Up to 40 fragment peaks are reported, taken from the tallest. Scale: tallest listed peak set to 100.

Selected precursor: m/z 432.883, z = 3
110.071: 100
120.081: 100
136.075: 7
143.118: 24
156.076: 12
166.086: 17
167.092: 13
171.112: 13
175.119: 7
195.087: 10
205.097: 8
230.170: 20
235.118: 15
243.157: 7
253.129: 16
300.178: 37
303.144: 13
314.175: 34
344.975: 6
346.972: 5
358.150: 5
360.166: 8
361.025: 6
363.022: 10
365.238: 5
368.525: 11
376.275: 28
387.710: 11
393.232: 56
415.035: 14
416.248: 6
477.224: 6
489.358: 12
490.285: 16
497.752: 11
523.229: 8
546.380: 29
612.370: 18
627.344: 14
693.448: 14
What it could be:
1. [TMT6plex]-YPHFYGHF - 99%
Modifications: a TMT 6/10/11-plex tag on the N-terminus | Elemental formula: C63[13C]4H82N13[15N]O13 | Theoretical neutral mass: 1295.6290 Da | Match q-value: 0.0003 | Observed mass: 1295.627 Da | Specificity: one end was not made by the enzyme | Residues the ladder does not order: none
Peak assignments:
110.071: Imm-H
120.081: Imm-F
136.075: Imm-Y
166.086: y1
167.092: internal GH-CO
195.087: internal GH
230.170: cleaved tag
235.118: internal PH
303.144: y2
314.175: b3²⁺
358.150: internal YGH
360.166: y3
365.238: a1
387.710: b4²⁺
393.232: b1
490.285: b2
497.752: b6²⁺
523.229: y4
627.344: b3

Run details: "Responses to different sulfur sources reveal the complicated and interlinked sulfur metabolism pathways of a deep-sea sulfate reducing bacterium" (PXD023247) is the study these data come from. The biological source of the sample is Oceanidesulfovibrio marinus. Experimental condition: run type: fraction series; strain: CS1; material: cells. Proteins were cut into peptides with trypsin. Fragmentation was carried out by HCD, with Q Exactive Plus as the instrument.